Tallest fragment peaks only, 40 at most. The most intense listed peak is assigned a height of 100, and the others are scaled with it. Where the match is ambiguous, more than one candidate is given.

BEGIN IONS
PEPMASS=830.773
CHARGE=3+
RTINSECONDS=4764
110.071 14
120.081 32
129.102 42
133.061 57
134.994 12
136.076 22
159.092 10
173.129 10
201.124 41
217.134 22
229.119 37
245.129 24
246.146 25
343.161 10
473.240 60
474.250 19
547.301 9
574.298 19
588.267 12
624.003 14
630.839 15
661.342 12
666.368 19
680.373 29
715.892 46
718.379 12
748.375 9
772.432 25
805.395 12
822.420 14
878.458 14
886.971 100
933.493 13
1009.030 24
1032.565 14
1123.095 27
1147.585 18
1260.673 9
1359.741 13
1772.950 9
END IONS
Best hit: TRAAFNSGKVDIVAINDPFIDLN (prob. 0.99)
Mods: none; Molecular formula: C111H176N30O35; Backbone bonds with an ion: 15 of 22; Protein: Glyceraldehyde-3-phosphate dehydrogenase (GAPDH, P04406); Residues: 19-41
Matched peaks:
886.97  b17++
473.24  int DPFI
133.06  y1+
715.89  b14++
229.12  y2-NH3+
120.08  immonium F
680.37  b13++
1123.10  b21++
772.43  b15++
246.15  y2+
1009.03  b19++
245.13  int PF
217.13  int PF-CO
574.30  b11++
1147.59  b11+
630.84  b12++
878.46  b17-NH3++
1032.57  b10+
933.49  b9+
1359.74  b13+
718.38  y6+
805.40  b8+
661.34  b6+
343.16  y3-H2O+
547.30  b5+
1260.67  b12+
748.38  b7+

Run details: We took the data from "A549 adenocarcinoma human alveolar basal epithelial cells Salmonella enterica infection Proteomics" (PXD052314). Species listed for the study: Escherichia coli and Homo sapiens. Sample details: strain: A549; material: cells. Data were acquired on peptides that had not been treated with a protease. MS/MS on Orbitrap Exploris 480, fragmentation by HCD.